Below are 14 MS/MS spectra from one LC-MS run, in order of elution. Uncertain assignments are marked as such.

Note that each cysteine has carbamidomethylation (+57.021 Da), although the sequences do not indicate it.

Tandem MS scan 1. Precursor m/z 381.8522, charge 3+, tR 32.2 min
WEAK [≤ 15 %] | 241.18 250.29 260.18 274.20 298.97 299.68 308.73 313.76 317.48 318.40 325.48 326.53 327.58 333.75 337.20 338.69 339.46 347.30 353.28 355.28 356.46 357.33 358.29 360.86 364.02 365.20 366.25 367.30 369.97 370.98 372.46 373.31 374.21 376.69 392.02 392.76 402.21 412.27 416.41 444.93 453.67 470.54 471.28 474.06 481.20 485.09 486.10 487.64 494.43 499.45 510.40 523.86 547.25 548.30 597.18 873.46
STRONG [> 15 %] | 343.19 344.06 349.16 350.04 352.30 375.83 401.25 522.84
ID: VGRPHSS[Phospho]PAR
Certainty: 90%
Could also be: VGRPHS[Phospho]SPAR [10%]
Monoisotopic mass: 1142.5346 Da
Error: +0.1 ppm
Share of listed intensity explained: 57%
Precursor neutral mass: 1142.535 Da
Peak identities (first sequence): {"y3": 343.19, "parent-98^3": 349.16, "parent-18^3": 375.83, "b7-98^2": 352.30, "y9^2": 522.84, "b7^2": 401.25, "b5^2": 274.20, "y5-98^2": 250.29, "b5": 547.25, "y5": 597.18, "y4-98": 412.27, "b5 isotope": 548.30}

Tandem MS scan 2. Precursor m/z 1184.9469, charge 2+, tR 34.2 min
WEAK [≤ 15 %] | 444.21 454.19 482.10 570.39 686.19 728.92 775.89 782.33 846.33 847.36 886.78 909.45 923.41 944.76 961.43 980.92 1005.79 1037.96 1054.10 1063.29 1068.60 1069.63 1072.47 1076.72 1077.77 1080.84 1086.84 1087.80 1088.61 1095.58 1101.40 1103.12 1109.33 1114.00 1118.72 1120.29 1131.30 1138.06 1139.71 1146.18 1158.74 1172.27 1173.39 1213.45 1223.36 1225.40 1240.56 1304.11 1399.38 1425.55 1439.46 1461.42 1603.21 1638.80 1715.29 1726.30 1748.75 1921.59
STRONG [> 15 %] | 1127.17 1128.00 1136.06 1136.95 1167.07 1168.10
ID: HQSEQGNQGQESDS[Phospho]EAEGEDK
Certainty: 85%
Could also be: something else [15%]
Monoisotopic mass: 2367.8724 Da
Error: +2.9 ppm
Share of listed intensity explained: 27%
Precursor neutral mass: 2367.879 Da
Peak identities: {"parent-98^2": 1136.06, "y9-98": 961.43, "b11": 1223.36, "y8-98": 846.33, "b13": 1425.55, "b17": 1921.59, "b8": 909.45, "b4": 482.10, "a4": 454.19}

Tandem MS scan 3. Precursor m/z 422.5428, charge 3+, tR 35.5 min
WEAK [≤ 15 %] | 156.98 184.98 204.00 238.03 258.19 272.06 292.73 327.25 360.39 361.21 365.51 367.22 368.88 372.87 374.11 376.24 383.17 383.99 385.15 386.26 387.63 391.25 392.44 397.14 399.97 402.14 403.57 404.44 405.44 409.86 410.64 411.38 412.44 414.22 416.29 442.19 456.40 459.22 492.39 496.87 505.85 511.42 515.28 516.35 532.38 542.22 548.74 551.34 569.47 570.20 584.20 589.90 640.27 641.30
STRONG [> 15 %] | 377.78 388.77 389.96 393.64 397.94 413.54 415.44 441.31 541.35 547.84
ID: SPAEAKS[Phospho]PATVK
Certainty: 99%
Monoisotopic mass: 1264.6064 Da
Error: +0.1 ppm
Share of listed intensity explained: 37%
Precursor neutral mass: 1264.607 Da
Peak identities: {"parent-98^3": 389.96, "y10^2": 541.35, "y11^3": 393.64, "y8^2": 441.31, "b6^2 or y6-98^2": 292.73, "y9-18^2": 496.87, "y5": 515.28, "b7-98^2": 327.25, "b9-98^2": 411.38, "y5 isotope": 516.35}

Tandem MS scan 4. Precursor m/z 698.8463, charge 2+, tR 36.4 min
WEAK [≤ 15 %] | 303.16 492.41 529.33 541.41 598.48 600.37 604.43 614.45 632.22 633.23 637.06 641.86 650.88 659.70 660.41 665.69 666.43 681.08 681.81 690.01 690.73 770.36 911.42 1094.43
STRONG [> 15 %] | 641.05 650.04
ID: VTDGISKS[Phospho]PEKR
Certainty: 80%
Could also be: VTDGIS[Phospho]KSPEKR [15%]
Precursor neutral mass: 1395.678 Da
Peak identities (first sequence): {"parent-98^2": 650.04, "parent-18^2": 690.01, "y9^2": 541.41, "y4": 529.33, "y5-98": 598.48, "y9-98^2": 492.41, "b8-98": 770.36, "y2": 303.16, "b10": 1094.43}

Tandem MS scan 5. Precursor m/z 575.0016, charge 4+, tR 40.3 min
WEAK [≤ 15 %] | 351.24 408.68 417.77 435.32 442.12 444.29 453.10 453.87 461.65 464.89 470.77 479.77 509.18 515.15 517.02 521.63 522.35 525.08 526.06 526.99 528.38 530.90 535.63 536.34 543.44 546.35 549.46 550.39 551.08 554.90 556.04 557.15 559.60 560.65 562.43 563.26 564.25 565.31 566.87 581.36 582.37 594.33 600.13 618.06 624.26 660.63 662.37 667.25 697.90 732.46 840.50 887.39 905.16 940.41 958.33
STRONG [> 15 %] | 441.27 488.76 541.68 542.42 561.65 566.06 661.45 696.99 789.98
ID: EGDGSATTDAAPATS[Phospho]PKAEEPSK
Certainty: 70%
Could also be: EGDGSATTDAAPATSPKAEEPS[Phospho]K [15%]; something else [15%]
Precursor neutral mass: 2295.977 Da
Peak identities (first sequence): {"y12^2": 661.45, "y12^3": 441.27, "b11^2 or y14^3": 488.76, "y13^2": 696.99, "y15^2": 789.98, "y14^2": 732.46, "b11-18^2": 479.77, "y16^3": 560.65, "y16^2": 840.50, "b10-18": 887.39}

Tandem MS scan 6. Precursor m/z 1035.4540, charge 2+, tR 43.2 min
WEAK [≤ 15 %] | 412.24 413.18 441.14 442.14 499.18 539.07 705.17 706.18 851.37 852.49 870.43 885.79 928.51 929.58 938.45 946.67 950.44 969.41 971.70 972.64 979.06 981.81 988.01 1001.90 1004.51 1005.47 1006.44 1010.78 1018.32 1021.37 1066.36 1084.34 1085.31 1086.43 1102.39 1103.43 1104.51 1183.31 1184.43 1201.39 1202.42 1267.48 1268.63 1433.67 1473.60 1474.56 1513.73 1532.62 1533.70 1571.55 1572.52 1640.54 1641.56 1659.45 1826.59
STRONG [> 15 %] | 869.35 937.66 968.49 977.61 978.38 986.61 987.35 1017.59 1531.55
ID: RS[Phospho]SQPS[Phospho]PTTVPASDSPPAK
Certainty: 55%
Could also be: RSS[Phospho]QPS[Phospho]PTTVPASDSPPAK [30%]
Precursor neutral mass: 2068.893 Da
Peak identities (first sequence): {"parent-98^2": 986.61, "y9": 869.35, "y10": 968.49, "y15": 1531.55, "b4-98": 441.14, "y5": 499.18, "b10-18": 1183.31, "y9 isotope": 870.43, "y15 isotope": 1532.62, "y10 isotope": 969.41, "b6-98": 705.17, "y13": 1267.48, "b10": 1201.39, "b14": 1571.55, "y9-18": 851.37, "y13 isotope": 1268.63, "y4": 412.24, "b4": 539.07, "b10-98": 1103.43, "b9-17": 1085.31, "b15-17": 1641.56, "b14 isotope": 1572.52, "b10 isotope": 1202.42, "y15-98": 1433.67, "b10-98 isotope": 1104.51, "b6-98 isotope": 706.18, "b9": 1102.39, "b9-18": 1084.34, "b9-98": 1004.51, "b4-98 isotope": 442.14, "b15-18": 1640.54, "y15-18": 1513.73, "y10-18": 950.44, "y9-18 isotope": 852.49, "b9-17 isotope": 1086.43, "b14-98": 1473.60}

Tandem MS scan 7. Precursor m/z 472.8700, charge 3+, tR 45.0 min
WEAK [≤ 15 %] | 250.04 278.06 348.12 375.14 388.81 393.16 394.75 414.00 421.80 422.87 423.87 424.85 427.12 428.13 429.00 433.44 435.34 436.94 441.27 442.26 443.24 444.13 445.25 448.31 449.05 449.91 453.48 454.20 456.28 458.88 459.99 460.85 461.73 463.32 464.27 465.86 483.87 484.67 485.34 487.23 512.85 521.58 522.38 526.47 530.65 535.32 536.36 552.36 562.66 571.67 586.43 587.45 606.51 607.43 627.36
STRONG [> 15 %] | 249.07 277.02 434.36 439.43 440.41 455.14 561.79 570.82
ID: YLATAS[Phospho]TMDHAR
Certainty: 40%
Could also be: YLATAST[Phospho]MDHAR [40%]; something else [20%]
Precursor neutral mass: 1415.588 Da
Peak identities (first sequence): {"y10^2": 570.82, "y10-18^2": 561.79, "a2": 249.07, "b2": 277.02, "y9^2": 535.32, "y11^2": 627.36, "y8^2": 484.67, "b3": 348.12}

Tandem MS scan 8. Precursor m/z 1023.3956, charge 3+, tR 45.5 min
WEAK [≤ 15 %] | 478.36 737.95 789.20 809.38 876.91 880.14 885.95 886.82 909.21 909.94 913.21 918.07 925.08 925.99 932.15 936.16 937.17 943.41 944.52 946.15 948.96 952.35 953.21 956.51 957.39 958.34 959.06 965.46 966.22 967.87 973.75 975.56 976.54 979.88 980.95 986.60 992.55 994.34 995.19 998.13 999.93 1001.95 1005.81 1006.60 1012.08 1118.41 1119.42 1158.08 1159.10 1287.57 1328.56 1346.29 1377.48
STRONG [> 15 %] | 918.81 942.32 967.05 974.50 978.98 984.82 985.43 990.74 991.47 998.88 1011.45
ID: EDAPPEDKES[Phospho]ESEAKLDGETAS[Phospho]DSESR
Certainty: 20%
Could also be: EDAPPEDKESES[Phospho]EAKLDGETAS[Phospho]DSESR [20%]; EDAPPEDKES[Phospho]ESEAKLDGETASDS[Phospho]ESR [10%]; EDAPPEDKES[Phospho]ESEAKLDGETASDSES[Phospho]R [10%]; something else [40%]
Precursor neutral mass: 3067.165 Da
Peak identities (first sequence): {"parent-98^3": 990.74, "y25^3": 942.32, "b9": 1011.45, "b16^2 or y24^3": 918.81, "b17-18^2": 967.05, "b26^3": 965.46, "y24-98^3 or y23^3": 885.95, "y10": 1118.41, "y4": 478.36, "y17^2": 946.15, "y20^2": 1158.08}

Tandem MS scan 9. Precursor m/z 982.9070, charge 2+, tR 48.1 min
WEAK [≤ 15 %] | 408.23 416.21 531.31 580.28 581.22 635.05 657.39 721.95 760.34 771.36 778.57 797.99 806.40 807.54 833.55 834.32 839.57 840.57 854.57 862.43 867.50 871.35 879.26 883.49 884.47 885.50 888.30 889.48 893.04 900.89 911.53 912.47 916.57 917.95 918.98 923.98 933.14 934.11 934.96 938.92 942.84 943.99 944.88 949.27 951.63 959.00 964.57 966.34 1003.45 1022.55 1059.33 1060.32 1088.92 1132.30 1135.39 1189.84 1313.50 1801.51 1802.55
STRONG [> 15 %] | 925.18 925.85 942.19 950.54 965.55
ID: QNS[Phospho]LEYM[Oxidation]DQNDDRLK
Certainty: 90%
Monoisotopic mass: 1963.7983 Da
Error: +0.6 ppm
Share of listed intensity explained: 13%
Precursor neutral mass: 1963.799 Da
Peak identities: {"parent-98^2": 934.11, "y7": 888.30, "y11^2": 721.95, "y10^2": 657.39, "y12^2": 778.57, "b5-17": 635.05, "b8-17": 1060.32, "y10": 1313.50, "y8": 1003.45, "y7 isotope": 889.48, "b8-18": 1059.33, "y4": 531.31}

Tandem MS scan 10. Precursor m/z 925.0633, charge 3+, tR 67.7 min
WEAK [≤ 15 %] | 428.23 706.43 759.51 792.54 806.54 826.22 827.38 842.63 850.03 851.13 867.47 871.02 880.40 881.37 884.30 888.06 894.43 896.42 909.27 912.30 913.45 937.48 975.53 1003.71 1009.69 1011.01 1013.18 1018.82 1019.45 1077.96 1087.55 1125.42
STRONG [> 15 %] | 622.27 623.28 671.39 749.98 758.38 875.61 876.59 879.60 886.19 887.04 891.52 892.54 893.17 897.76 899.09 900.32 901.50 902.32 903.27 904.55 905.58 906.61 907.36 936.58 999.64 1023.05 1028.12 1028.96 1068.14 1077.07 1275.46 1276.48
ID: GPPEGSETM[Oxidation]PYIDES[Phospho]PTMSPQLSAR
Certainty: 85%
Could also be: something else [15%]
Monoisotopic mass: 2772.1660 Da
Error: +0.8 ppm
Share of listed intensity explained: 26%
Precursor neutral mass: 2772.168 Da
Peak identities: {"parent-98^3": 892.54, "b9": 902.32, "y13^2": 749.98, "b9 isotope": 903.27, "y7": 758.38, "b12": 1275.46, "y6": 671.39, "b12 isotope": 1276.48, "y16^2": 936.58, "y7 isotope": 759.51, "y4-18": 428.23, "b9-18": 884.30, "y10": 1087.55, "y14^2": 806.54, "y19^2": 1125.42}

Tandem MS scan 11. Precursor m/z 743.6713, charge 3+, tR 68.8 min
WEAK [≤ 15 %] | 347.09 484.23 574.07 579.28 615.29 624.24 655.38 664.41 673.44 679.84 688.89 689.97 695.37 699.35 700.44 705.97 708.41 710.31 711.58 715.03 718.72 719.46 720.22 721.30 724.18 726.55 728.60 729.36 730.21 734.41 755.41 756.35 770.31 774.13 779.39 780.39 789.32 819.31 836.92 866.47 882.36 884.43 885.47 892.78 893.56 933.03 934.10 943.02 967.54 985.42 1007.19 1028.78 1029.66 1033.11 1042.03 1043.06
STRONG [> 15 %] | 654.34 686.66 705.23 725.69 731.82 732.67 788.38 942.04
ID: KAGS[Phospho]DGDIMDSSTETPPISIK
Certainty: 80%
Could also be: KAGSDGDIMDS[Phospho]STETPPISIK [15%]
Precursor neutral mass: 2227.992 Da
Peak identities (first sequence): {"y6": 654.34, "b15^2": 788.38, "b18^2": 942.04, "b14-98^2": 688.89, "y6 isotope": 655.38, "y7": 755.41, "b18-18^2": 933.03, "b15-18^2": 779.39, "b20^2 or y20-18^2": 1042.03, "y3": 347.09, "y7 isotope": 756.35, "y8": 884.43, "b18-98^2": 892.78, "y8-18": 866.47, "b13-98^2": 624.24}

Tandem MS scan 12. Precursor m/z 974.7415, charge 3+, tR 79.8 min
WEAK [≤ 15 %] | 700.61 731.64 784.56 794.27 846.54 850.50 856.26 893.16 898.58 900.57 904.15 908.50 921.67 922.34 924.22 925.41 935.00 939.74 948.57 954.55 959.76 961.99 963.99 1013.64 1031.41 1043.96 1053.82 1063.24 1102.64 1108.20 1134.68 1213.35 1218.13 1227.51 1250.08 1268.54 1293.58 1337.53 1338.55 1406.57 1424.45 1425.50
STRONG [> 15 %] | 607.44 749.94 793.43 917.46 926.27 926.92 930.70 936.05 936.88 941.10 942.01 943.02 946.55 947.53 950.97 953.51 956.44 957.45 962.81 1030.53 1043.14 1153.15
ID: GYS[Phospho]YFTGSSPPLSPSTPSESPTFS[Phospho]PGK
Certainty: 20%
Could also be: GYSYFTGSS[Phospho]PPLSPSTPSESPTFS[Phospho]PGK [15%]; GYSYFT[Phospho]GSSPPLSPSTPSESPTFS[Phospho]PGK [10%]; GYS[Phospho]YFTGSSPPLSPSTPSES[Phospho]PTFSPGK [10%]; something else [45%]
Precursor neutral mass: 2921.203 Da
Peak identities (first sequence): {"y18^2": 946.55, "y14^2": 749.94, "parent-98^3": 942.01, "y15^2": 793.43, "b9": 1030.53, "y11^2": 607.44, "b12": 1337.53, "y11": 1213.35, "b17^2": 904.15, "y8": 900.57, "y21-98^2": 1013.64, "b12 isotope": 1338.55, "b16-18^2": 846.54, "b13-18": 1406.57, "b9 isotope": 1031.41, "b7": 856.26}

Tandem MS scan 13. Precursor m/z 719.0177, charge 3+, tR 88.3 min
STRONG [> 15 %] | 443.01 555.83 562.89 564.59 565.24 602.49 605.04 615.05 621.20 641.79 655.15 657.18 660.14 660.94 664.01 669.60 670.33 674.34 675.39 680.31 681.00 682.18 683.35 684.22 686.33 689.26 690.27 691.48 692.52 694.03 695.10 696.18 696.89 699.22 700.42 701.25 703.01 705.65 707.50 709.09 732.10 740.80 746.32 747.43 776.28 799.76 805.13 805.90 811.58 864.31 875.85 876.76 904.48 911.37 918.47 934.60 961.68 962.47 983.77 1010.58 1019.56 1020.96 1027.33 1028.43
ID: YLLSQSS[Phospho]PAPLTAAEEELR
Certainty: 85%
Could also be: something else [15%]
Monoisotopic mass: 2154.0246 Da
Error: +3.1 ppm
Share of listed intensity explained: 21%
Precursor neutral mass: 2154.031 Da
Peak identities: {"parent-98^3": 686.33, "y6": 746.32, "b13^2": 705.65, "b9": 1027.33, "y10^2": 564.59, "y6 isotope": 747.43, "y13-98^2": 683.35, "y8": 918.47, "b10^2": 562.89, "y14^2": 776.28, "b17^2": 934.60, "b14^2": 740.80, "b9 isotope": 1028.43}

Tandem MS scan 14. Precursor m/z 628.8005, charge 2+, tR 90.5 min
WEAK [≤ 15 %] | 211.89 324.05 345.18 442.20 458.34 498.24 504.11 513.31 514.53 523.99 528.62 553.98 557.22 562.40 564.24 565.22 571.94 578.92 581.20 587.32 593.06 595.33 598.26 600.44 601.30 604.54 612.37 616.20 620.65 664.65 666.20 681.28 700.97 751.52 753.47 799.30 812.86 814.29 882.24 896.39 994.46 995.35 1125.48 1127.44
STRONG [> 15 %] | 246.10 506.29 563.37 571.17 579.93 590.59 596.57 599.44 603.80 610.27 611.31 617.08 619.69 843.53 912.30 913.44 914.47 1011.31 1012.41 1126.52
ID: QFVS[Phospho]QELVNL
Certainty: 99%
Monoisotopic mass: 1255.5850 Da
Error: +1.2 ppm
Share of listed intensity explained: 39%
Precursor neutral mass: 1255.586 Da
Peak identities: {"b8": 1011.31, "parent-98^2": 579.93, "parent-18^2": 619.69, "b8-98": 913.44, "y2": 246.10, "b8 isotope": 1012.41, "b7": 912.30, "b8-98 isotope": 914.47, "b8-17": 994.46, "y5": 587.32, "b8-17 isotope": 995.35, "y3": 345.18, "b6": 799.30, "b4-18": 523.99, "y7": 882.24, "b9": 1125.48, "b7-98": 814.29, "y4": 458.34}

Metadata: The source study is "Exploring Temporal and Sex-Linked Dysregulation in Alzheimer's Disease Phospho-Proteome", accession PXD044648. The sample was taken from Mus musculus. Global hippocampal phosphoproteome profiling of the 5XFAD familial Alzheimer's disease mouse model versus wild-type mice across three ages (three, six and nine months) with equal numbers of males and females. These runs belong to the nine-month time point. Experimental condition: material: hippocampus; time: 9 months of age; extract: TiO2-enriched phosphopeptides. The protein sample was treated with trypsin for digestion. Peptides were fragmented with CID and the spectra were recorded on LTQ Orbitrap Elite. Fragments were measured at unit resolution, so match them within 0.5 m/z.